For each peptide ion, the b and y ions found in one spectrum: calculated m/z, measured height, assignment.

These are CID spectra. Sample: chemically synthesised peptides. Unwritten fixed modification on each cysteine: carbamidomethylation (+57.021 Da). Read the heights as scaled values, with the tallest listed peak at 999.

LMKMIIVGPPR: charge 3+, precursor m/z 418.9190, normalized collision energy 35
175.119	43	y1
185.116	132	y3^2+
187.117	12	b3^2+
213.627	168	y4^2+
245.132	67	b2
263.161	607	y5^2+
272.172	77	y2
309.179	16	b5^2+
319.703	68	y6^2+
365.721	470	b6^2+
369.224	596	y3
373.227	102	b3
376.245	48	y7^2+
426.246	999	y4
443.766	466	b8^2+
492.293	10	b9^2+
504.267	14	b4
505.813	122	y9^2+
525.314	555	y5
540.819	7	b10^2+
571.333	80	y10^2+
617.351	166	b5
638.398	5	y6
730.435	441	b6
751.482	7	y7
829.504	83	b7
886.525	7	b8
983.578	2	b9

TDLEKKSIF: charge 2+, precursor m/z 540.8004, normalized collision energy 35
166.086	47	y1
217.082	118	b2
247.652	1	y4^2+
279.170	32	y2
294.155	4	b5^2+
311.700	8	y5^2+
330.166	77	b3
358.203	17	b6^2+
366.202	4	y3
376.221	9	y6^2+
401.719	15	b7^2+
432.763	999	y7^2+
458.261	360	b8^2+
459.209	78	b4
490.277	173	y8^2+
494.297	88	y4
587.304	42	b5
622.392	276	y5
715.398	101	b6
751.435	164	y6
802.430	51	b7
864.519	128	y7
915.515	66	b8
979.546	6	y8

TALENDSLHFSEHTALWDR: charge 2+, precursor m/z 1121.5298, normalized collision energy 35
415.219	36	b4
476.225	200	y3
491.235	22	b9^2+
529.262	67	b5
557.767	43	y9^2+
589.309	298	y4
608.286	59	b11^2+
644.289	181	b6
660.346	447	y5
672.807	27	b12^2+
699.831	70	y11^2+
731.321	70	b7
741.336	56	b13^2+
756.373	47	y12^2+
761.394	417	y6
791.860	249	b14^2+
799.889	164	y13^2+
827.379	127	b15^2+
844.405	196	b8
857.403	149	y14^2+
883.921	42	b16^2+
898.453	782	y7
914.424	539	y15^2+
978.945	135	y16^2+
981.464	561	b9
1027.496	262	y8
1034.474	38	b18^2+
1035.487	269	y17^2+
1071.006	123	y18^2+
1114.528	541	y9
1128.532	91	b10
1215.564	165	b11
1261.596	999	y10
1344.607	265	b12
1398.655	917	y11
1481.666	137	b13
1511.739	265	y12
1582.713	167	b14
1598.771	469	y13
1653.750	178	b15
1713.798	41	y14
1766.834	171	b16
1827.841	71	y15
1952.914	75	b17

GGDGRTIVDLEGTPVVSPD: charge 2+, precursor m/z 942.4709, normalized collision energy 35
318.130	196	y3
417.198	44	y4
436.217	16	b9^2+
443.200	21	b5
516.266	25	y5
544.247	35	b6
557.280	8	b11^2+
613.319	735	y6
636.315	15	b13^2+
657.331	87	b7
714.367	58	y7
734.376	131	b15^2+
756.400	286	b8
771.388	175	y8
783.910	198	b16^2+
799.425	27	y15^2+
827.426	529	b17^2+
871.427	234	b9
875.952	380	b18^2+
885.449	97	y17^2+
900.431	173	y9
913.960	428	y18^2+
984.511	248	b10
1013.515	146	y10
1113.553	436	b11
1128.542	141	y11
1170.575	88	b12
1227.610	83	y12
1271.623	999	b13
1340.694	30	y13
1368.675	18	b14
1441.742	13	y14
1467.744	319	b15
1566.812	692	b16
1597.843	3	y15
1653.844	329	b17
1654.865	191	y16

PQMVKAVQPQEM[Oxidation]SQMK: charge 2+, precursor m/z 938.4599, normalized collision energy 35
357.159	213	b3
456.228	426	b4
490.273	17	b9^2+
493.244	74	y4
497.720	10	y8^2+
554.303	34	b10^2+
584.323	140	b5
611.284	22	y10^2+
640.279	124	y5
655.360	235	b6
710.850	31	y12^2+
754.428	698	b7
760.384	11	y13^2+
769.322	95	y6
799.887	31	b14^2+
825.904	211	y14^2+
865.407	290	b15^2+
882.487	999	b8
889.934	231	y15^2+
897.380	137	y7
979.539	28	b9
994.433	972	y8
1107.598	284	b10
1122.492	332	y9
1221.560	309	y10
1236.641	60	b11
1292.597	280	y11
1383.676	15	b12
1420.692	127	y12
1519.761	19	y13
1598.766	7	b14
1650.801	6	y14
1729.807	9	b15

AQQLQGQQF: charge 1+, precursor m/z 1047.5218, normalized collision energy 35
328.162	52	b3
422.203	13	y3
441.246	173	b4
479.225	50	y4
569.304	420	b5
607.283	374	y5
626.326	199	b6
720.367	533	y6
754.384	713	b7
848.426	571	y7
882.443	999	b8

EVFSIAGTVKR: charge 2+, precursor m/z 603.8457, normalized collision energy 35
175.119	58	y1
229.118	77	b2
303.214	49	y2
316.198	33	y6^2+
372.740	54	y7^2+
376.187	73	b3
402.282	95	y3
416.256	136	y8^2+
463.219	64	b4
489.790	643	y9^2+
503.330	103	y4
516.790	50	b10^2+
539.324	311	y10^2+
560.352	734	y5
576.303	168	b5
631.389	999	y6
647.340	38	b6
704.361	5	b7
744.473	219	y7
805.409	29	b8
831.505	294	y8
904.477	10	b9
978.573	166	y9
1032.572	36	b10
1077.641	4	y10

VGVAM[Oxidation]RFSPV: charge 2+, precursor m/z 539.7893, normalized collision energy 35
157.097	7	b2
215.139	615	y2
256.166	39	b3
302.171	114	y3
303.174	14	y5^2+
315.673	2	b6^2+
327.203	22	b4
389.207	6	b7^2+
412.210	24	y7^2+
432.723	50	b8^2+
449.239	29	y4
461.744	113	y8^2+
474.238	20	b5
481.250	185	b9^2+
490.255	96	y9^2+
605.341	55	y5
630.339	51	b6
752.376	97	y6
777.408	180	b7
823.413	209	y7
864.440	999	b8
922.482	19	y8
961.492	9	b9
979.503	37	y9

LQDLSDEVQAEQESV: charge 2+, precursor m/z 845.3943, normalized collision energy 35
242.150	5	b2
334.161	28	y3
357.177	61	b3
462.219	245	y4
470.261	88	b4
557.293	66	b5
591.262	198	y5
662.299	455	y6
672.320	106	b6
790.358	999	y7
801.362	347	b7
889.426	378	y8
900.431	880	b8
1018.469	90	y9
1028.490	690	b9
1099.527	419	b10
1133.496	109	y10
1220.528	183	y11
1228.569	542	b11
1333.612	20	y12
1356.628	110	b12
1448.639	2	y13
1485.670	113	b13
1572.702	3	b14

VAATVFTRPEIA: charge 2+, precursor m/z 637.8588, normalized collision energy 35
203.139	21	y2
242.150	21	b3
332.182	7	y3
343.198	85	b4
417.229	5	y7^2+
429.234	413	y4
442.266	244	b5
466.764	13	y8^2+
472.272	18	b9^2+
517.287	22	y9^2+
536.793	74	b10^2+
552.806	86	y10^2+
585.336	331	y5
588.325	45	y11^2+
589.334	79	b6
593.335	450	b11^2+
686.383	294	y6
690.382	52	b7
833.452	999	y7
846.483	609	b8
932.520	181	y8
943.536	11	b9
1033.568	69	y9
1072.579	126	b10
1104.605	53	y10
1175.642	4	y11
1185.663	1	b11